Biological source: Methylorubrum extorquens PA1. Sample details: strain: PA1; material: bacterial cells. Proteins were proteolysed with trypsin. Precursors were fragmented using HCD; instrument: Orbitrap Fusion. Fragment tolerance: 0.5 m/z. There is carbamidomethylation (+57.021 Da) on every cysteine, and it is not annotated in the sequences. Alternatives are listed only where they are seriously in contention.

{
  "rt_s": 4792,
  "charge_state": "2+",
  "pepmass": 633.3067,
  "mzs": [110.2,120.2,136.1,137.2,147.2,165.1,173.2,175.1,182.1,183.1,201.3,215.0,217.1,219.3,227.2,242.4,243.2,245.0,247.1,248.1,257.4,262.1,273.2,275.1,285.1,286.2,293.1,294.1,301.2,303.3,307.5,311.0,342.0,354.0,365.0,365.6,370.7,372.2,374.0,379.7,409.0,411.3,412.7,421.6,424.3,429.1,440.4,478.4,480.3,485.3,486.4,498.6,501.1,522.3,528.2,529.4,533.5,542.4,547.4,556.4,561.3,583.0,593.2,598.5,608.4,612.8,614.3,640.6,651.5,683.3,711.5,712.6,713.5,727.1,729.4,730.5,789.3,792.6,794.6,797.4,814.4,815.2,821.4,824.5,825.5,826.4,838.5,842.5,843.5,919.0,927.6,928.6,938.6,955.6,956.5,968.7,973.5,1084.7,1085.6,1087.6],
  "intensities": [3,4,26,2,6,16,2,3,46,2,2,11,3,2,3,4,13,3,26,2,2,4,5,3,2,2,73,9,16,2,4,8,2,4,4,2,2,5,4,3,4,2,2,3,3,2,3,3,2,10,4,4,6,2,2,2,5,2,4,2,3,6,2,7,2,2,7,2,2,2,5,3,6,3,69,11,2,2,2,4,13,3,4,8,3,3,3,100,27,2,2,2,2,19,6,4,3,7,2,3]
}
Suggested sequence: HYALEDIIEY [99%]
Mods: none
Molecular formula: C59H84N12O19
Bond coverage: 8 of 9
From protein: Formaldehyde activating enzyme homolog (fae, A0A2N9AUZ8)
Organism: Methylorubrum extorquens
Measured neutral mass: 1264.599 Da
Order not fixed by the main ion series: H1-Y2
Annotation: Imm-Y = 136.1; y1-NH3 = 165.1; y1 = 182.1; a2 = 273.2; y2-H2O = 293.1; b2 = 301.2; b3 = 372.2; y3 = 424.3; b4 = 485.3; b4 isotope = 486.4; b5 = 614.3; b6 = 729.4; b6 isotope = 730.5; a7 = 814.4; b7-H2O = 824.5; b7-H2O isotope = 825.5; b7 = 842.5; b7 isotope = 843.5; b8 = 955.6; b8 isotope = 956.5; b9 = 1084.7; b9 isotope = 1085.6